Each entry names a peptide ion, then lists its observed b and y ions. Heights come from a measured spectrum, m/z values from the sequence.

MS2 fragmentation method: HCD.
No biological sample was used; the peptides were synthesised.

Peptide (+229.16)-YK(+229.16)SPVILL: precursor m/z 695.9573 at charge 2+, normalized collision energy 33
245.186,4.0% = y2
393.234,1.0% = b1
517.326,61.0% = b5²⁺
573.868,100.0% = b6²⁺
630.410,69.0% = b7²⁺
750.491,1.0% = b2
837.523,2.0% = b3
998.681,1.0% = y7
1033.645,4.0% = b5
1146.729,3.0% = b6

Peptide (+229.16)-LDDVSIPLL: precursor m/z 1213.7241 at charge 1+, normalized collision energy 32
245.186,2.0% = y2
342.239,8.0% = y3
343.254,21.0% = b1
455.323,2.0% = y4
458.281,53.0% = b2
573.308,76.0% = b3
672.377,27.0% = b4
759.409,100.0% = b5
872.493,31.0% = b6
969.545,2.0% = b7

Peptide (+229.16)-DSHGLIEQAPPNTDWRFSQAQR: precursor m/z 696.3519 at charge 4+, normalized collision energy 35
175.119,17.0% = y1
285.148,25.0% = b3²⁺
303.178,1.0% = y2
313.658,98.0% = b4²⁺
345.197,5.0% = b1
370.200,64.0% = b5²⁺
374.215,2.0% = y3
426.742,18.0% = b6²⁺
432.229,5.0% = b2
491.264,25.0% = b7²⁺
502.580,2.0% = y12³⁺
534.931,16.0% = y13³⁺
539.781,58.0% = y8²⁺
555.293,20.0% = b8²⁺
569.288,11.0% = b3
589.305,4.0% = y5
590.812,7.0% = b9²⁺
597.294,1.0% = y9²⁺
626.310,30.0% = b4
647.818,2.0% = y10²⁺
687.864,2.0% = b11²⁺
704.839,5.0% = y11²⁺
736.374,8.0% = y6
739.394,27.0% = b5
753.366,25.0% = y12²⁺
784.393,3.0% = y20³⁺
801.892,100.0% = y13²⁺
837.411,28.0% = y14²⁺
852.478,10.0% = b6
901.440,18.0% = y15²⁺
965.961,33.0% = y16²⁺
981.520,10.0% = b7
1022.503,13.0% = y17²⁺
1078.554,10.0% = y8
1107.556,2.0% = y19²⁺
1109.579,5.0% = b8
1180.616,6.0% = b9

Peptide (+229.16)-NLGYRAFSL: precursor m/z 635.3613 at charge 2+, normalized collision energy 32
132.102,13.0% = y1
219.134,73.0% = y2
344.213,71.0% = b1
366.202,8.0% = y3
417.245,100.0% = b5²⁺
452.764,25.0% = b6²⁺
457.297,49.0% = b2
514.319,44.0% = b3
526.298,52.0% = b7²⁺
569.814,83.0% = b8²⁺
593.341,11.0% = y5
677.382,35.0% = b4
813.425,59.0% = y7
926.509,45.0% = y8

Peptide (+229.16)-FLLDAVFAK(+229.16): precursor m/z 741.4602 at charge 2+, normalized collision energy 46
376.276,35.0% = y1
377.239,100.0% = b1
440.260,1.0% = y6²⁺
447.313,27.0% = y2
490.323,48.0% = b2
594.381,27.0% = y3
603.407,15.0% = b3
693.450,6.0% = y4
718.434,86.0% = b4
764.487,9.0% = y5
789.471,29.0% = b5
879.514,4.0% = y6
888.539,9.0% = b6
992.598,2.0% = y7
1035.608,2.0% = b7

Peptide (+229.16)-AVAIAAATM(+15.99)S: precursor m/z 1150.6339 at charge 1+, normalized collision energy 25
253.085,2.0% = y2
301.207,9.0% = b1
354.133,4.0% = y3
400.276,23.0% = b2
425.170,2.0% = y4
471.313,40.0% = b3
496.207,3.0% = y5
567.244,4.0% = y6
584.397,83.0% = b4
655.434,88.0% = b5
680.328,2.0% = y7
726.471,94.0% = b6
751.365,3.0% = y8
797.508,100.0% = b7
850.434,2.0% = y9
898.556,58.0% = b8
1045.591,16.0% = b9

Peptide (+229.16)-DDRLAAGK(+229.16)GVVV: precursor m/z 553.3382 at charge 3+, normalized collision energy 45
118.086,15.0% = y1
217.155,31.0% = y2
308.666,65.0% = b3²⁺
345.197,100.0% = b1
365.208,8.0% = b4²⁺
400.727,17.0% = b5²⁺
436.245,4.0% = b6²⁺
460.224,86.0% = b2
464.756,6.0% = b7²⁺
599.895,25.0% = y10²⁺
616.325,8.0% = b3
657.409,52.0% = y11²⁺
671.896,13.0% = b9²⁺
721.430,6.0% = b10²⁺
729.409,4.0% = b4
787.524,15.0% = y6
800.446,5.0% = b5
858.561,11.0% = y7
871.484,5.0% = b6
928.505,21.0% = b7
929.598,7.0% = y8
1042.682,13.0% = y9

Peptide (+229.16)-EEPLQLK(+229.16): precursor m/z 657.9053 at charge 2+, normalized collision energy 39
359.213,84.0% = b1
376.276,67.0% = y1
488.255,100.0% = b2
489.360,50.0% = y2
585.308,24.0% = b3
617.418,35.0% = y3
698.392,30.0% = b4
730.502,12.0% = y4
826.451,48.0% = b5
827.555,67.0% = y5
939.535,15.0% = b6
956.598,15.0% = y6

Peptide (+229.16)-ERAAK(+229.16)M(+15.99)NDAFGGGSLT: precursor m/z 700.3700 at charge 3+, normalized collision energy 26
120.066,46.2% = y1
233.150,38.5% = y2
258.161,7.7% = b2²⁺
359.213,7.7% = b1
491.246,7.7% = y6
695.879,100.0% = b8²⁺
709.352,19.2% = y8
731.398,11.5% = b9²⁺
804.932,15.4% = b10²⁺
833.443,7.7% = b11²⁺
861.953,7.7% = b12²⁺
890.464,15.4% = b13²⁺
933.980,69.2% = b14²⁺
990.522,26.9% = b15²⁺